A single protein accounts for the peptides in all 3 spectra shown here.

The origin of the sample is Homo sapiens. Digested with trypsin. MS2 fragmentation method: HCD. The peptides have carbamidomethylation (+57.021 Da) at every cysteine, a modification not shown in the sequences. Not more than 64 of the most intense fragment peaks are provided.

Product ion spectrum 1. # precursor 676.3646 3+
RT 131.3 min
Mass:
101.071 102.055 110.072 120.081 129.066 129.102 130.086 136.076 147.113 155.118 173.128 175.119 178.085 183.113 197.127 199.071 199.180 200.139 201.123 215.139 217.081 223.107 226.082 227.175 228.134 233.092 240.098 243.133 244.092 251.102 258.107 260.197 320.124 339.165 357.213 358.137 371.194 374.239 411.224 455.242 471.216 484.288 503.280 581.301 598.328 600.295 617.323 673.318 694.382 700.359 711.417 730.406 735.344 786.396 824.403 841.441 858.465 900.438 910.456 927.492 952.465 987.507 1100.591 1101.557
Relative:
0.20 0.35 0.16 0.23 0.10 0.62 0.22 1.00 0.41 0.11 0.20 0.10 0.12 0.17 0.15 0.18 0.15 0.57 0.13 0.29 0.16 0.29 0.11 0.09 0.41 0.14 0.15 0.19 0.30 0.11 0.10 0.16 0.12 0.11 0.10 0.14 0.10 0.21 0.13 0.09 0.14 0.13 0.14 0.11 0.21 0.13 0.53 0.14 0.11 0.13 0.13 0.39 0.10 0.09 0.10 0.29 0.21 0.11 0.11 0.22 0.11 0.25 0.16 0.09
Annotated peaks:
147.113,y1
260.197,y2
374.239,y3
503.280,y4
617.323,y5
730.406,y6
858.465,y7
987.507,y8
1100.591,y9
228.134,b2
484.288,b4
598.328,b5
711.417,b6
927.492,b8
129.102,y1-H2O
130.086,y1-NH3
357.213,y3-NH3
600.295,y5-NH3
841.441,y7-NH3
581.301,b5-NH3
694.382,b6-NH3
910.456,b8-NH3
455.242,b8-H2O^2+
200.139,a2
173.128,int LS-CO
183.113,int LS-H2O
199.071,int SE-H2O
201.123,int LS
215.139,int EL-CO
217.081,int SE
226.082,int NE-H2O
240.098,int EQ-H2O
243.133,int EL
244.092,int NE
258.107,int EQ
358.137,int NEN
371.194,int LEQ
471.216,int LNEN
101.071,imm. Q
102.055,imm. E
Interpretation: NLKQNLSELEQLNENLK (confident)

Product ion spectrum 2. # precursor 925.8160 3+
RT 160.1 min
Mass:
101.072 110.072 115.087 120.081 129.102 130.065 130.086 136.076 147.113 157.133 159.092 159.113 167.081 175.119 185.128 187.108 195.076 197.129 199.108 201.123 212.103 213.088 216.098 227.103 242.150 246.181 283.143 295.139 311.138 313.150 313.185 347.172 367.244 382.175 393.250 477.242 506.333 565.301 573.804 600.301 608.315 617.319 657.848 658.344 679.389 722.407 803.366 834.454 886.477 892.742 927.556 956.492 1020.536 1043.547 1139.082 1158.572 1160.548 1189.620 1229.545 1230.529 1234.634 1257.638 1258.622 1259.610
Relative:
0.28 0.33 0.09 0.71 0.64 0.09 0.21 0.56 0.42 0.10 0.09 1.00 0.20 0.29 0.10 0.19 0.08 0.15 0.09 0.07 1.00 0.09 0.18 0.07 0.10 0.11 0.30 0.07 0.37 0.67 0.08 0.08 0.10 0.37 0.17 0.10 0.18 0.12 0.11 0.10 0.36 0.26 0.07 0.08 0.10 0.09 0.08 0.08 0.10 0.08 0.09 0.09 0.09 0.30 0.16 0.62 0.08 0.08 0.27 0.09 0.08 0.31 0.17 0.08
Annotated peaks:
147.113,y1
246.181,y2
393.250,y3
197.129,y3^2+
506.333,y4
722.407,y6
1043.547,y9
1158.572,y10
1257.638,y11
1189.620,y21^2+
187.108,b2
129.102,y1-H2O
130.086,y1-NH3
657.848,b12-H2O^2+
658.344,b12-NH3^2+
159.113,a2
295.139,int PNT-H2O
313.150,int PNT
367.244,int PLR
679.389,int PNTPLR
101.072,imm. Q
120.081,imm. F
Interpretation: SVPNTPLRPNQQSVVN(+0.98)SSFSELFVK (confident)

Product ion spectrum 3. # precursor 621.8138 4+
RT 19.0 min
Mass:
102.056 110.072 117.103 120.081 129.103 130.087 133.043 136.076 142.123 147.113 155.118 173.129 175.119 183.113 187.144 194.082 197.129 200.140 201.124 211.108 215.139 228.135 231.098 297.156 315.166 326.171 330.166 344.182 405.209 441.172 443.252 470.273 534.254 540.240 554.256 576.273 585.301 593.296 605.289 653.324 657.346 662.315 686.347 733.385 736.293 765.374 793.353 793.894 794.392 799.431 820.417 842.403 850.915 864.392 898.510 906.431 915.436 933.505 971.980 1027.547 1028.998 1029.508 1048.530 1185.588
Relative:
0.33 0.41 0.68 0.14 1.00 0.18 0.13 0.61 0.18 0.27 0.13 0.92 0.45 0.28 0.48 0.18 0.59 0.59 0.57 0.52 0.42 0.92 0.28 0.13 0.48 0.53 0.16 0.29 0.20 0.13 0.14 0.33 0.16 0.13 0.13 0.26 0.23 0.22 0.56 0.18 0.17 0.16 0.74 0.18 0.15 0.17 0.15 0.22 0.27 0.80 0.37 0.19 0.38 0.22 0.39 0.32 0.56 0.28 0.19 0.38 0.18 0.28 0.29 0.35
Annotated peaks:
175.119,y1
405.209,y3
534.254,y4
605.289,y5
733.385,y6
820.417,y7
933.505,y8
1048.530,y9
1185.588,y10
593.296,y10^2+
657.346,y11^2+
793.894,y14^2+
850.915,y15^2+
915.436,y16^2+
971.980,y17^2+
1028.998,y18^2+
228.135,b2
315.166,b3
842.403,y15-NH3^2+
906.431,y16-H2O^2+
211.108,b2-NH3
297.156,b3-H2O
200.140,a2
173.129,int SL-CO
183.113,int SL-H2O
201.124,int SL
231.098,int ET
102.056,imm. E
110.072,imm. H
794.392,y14^2+ 13C
1029.508,y18^2+ 13C
Interpretation: VQSLNIENGSEKHDLSKAETER (confident)

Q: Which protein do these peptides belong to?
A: Thyroid receptor-interacting protein 11 (TRIP11, Q15643).